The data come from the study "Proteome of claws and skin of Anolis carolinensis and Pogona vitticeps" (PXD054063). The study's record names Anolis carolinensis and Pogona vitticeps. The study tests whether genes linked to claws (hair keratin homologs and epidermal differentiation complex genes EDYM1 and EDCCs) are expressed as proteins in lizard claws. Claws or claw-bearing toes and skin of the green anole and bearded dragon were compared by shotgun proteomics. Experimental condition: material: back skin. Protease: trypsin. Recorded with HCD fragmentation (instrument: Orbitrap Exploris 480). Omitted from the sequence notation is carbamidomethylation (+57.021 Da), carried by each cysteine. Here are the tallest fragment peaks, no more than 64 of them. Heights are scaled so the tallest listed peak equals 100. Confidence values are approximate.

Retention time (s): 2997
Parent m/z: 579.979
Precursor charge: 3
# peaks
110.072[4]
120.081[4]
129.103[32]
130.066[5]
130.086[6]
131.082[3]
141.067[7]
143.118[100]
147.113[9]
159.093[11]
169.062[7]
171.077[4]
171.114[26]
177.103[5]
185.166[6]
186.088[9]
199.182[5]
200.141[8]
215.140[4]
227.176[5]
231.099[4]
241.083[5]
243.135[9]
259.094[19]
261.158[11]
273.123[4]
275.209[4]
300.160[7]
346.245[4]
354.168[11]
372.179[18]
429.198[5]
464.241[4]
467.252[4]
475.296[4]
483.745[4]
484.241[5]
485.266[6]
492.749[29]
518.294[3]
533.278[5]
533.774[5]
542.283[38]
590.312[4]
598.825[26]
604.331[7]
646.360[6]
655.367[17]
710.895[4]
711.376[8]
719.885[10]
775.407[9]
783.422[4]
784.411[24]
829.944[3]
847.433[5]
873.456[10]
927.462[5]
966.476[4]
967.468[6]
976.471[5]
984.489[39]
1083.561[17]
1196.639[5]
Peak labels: y1 +K at 147.113 | y2 +N at 261.158 | y2(2+) at 131.082 | y4 +KE at 518.294 | y5 +Q at 646.360 | y6 +H at 783.422 | y8 +GS at 927.462 | y8(2+) at 464.241 | y9 +G at 984.489 | y9(2+) at 492.749 | y10 +V at 1083.561 | y11 +L at 1196.639 | y11(2+) at 598.825 | y13(2+) +EL at 719.885 | y14(2+) +E at 784.411 | b2 +GI at 171.114 | b3 +E at 300.160 | b4 +E at 429.198 | b5 +L at 542.283 | b6 +L at 655.367 | y1-H2O at 129.103 | y1-NH3 at 130.086 | y9-H2O at 966.476 | y9-NH3 at 967.468 | y9-H2O(2+) at 483.745 | y9-NH3(2+) at 484.241 | y10-H2O(2+) at 533.278 | y10-NH3(2+) at 533.774 | y11-NH3(2+) at 590.312 | y13-NH3(2+) at 711.376 | y14-H2O(2+) at 775.407 | a2 at 143.118 | internal LL-CO at 199.182 | internal IE-CO at 215.140 | internal LL at 227.176 | internal EE-CO at 231.099 | internal EE-H2O at 241.083 | internal IE at 243.135 | internal EE at 259.094 | internal IEE-H2O at 354.168 | internal IEE at 372.179 | internal IEEL at 485.266 | H immonium at 110.072
Match: GIEELLVGGSHQKENK
Probability: 99%
Modifications: none | Chemical formula: C74H124N22O26 | Intensity explained: 82% | Cleavages seen: 12 of 15 | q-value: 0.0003 | Source protein: Collagen alpha-1(VI) chain (LOC110091157, A0A6J0VGY4) | Position in protein: 140-155 | Organism: Pogona vitticeps | Neutral mass: 1736.915 Da
Likely interfering peptide: ANSANISHRLYIEGWEEAKK (4+, m/z 579.80): b2 at 186.088 | b3 at 273.123 | y2 at 275.209 | y3 at 346.245 | y5 at 604.331 | y7 at 847.433 | y8 at 976.471